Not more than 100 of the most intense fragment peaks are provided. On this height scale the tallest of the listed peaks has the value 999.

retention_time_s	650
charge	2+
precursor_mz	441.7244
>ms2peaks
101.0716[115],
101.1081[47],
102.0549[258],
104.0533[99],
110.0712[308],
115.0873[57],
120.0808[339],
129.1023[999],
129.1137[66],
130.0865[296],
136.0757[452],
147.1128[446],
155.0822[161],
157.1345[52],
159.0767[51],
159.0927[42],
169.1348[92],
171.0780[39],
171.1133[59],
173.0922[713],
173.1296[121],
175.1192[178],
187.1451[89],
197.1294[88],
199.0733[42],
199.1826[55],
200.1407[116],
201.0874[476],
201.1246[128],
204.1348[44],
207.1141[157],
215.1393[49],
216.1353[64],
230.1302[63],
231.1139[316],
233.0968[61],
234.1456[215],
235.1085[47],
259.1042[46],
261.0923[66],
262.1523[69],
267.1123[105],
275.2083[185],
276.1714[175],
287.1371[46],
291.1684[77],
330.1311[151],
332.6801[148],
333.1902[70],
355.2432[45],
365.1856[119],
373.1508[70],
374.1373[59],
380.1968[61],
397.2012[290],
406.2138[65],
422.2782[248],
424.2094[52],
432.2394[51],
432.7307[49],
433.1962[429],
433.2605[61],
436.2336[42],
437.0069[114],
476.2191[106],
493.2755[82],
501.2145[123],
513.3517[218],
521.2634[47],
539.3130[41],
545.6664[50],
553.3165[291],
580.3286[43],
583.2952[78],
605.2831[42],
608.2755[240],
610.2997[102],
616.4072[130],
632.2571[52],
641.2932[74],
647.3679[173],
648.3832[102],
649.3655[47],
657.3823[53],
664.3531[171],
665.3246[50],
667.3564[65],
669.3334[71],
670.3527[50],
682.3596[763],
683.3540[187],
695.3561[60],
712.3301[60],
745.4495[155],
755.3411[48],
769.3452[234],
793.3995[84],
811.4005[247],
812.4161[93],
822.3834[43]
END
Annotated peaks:
ion	m/z
imm K	101.11
imm E	102.05
imm M	104.05
imm F	120.08
y1-H2O	129.10
y1-NH3	130.09
y1	147.11
a2	173.09
b2	201.09
y2	275.21
b3	330.13
y5-H2O²⁺	332.68
y6-H2O²⁺	397.20
y3	422.28
y4	553.32
y5-H2O	664.35
y5	682.36
y6-H2O	793.40
y6	811.40
Top candidate: AEEMFKK
Estimated probability: 99%
Lower-ranked matches: n/a
Monoisotopic mass: 881.4317 Da
Error: +2.9 ppm
Matched intensity: 44%
Bonds covered: 6 of 6
Protein: Chaperone protein DnaJ (dnaJ, F0RHQ9)
Order not fixed by the main ion series: none

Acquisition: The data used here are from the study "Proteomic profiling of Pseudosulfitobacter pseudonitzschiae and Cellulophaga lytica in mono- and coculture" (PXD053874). The study's record names Cellulophaga lytica and Pseudosulfitobacter pseudonitzschiae. Experimental condition: material: cells from agar colonies; medium: RMAR agar (1.2% agar). Protein cleavage by trypsin. Fragmentation was carried out by HCD, with Orbitrap Exploris 480 as the instrument.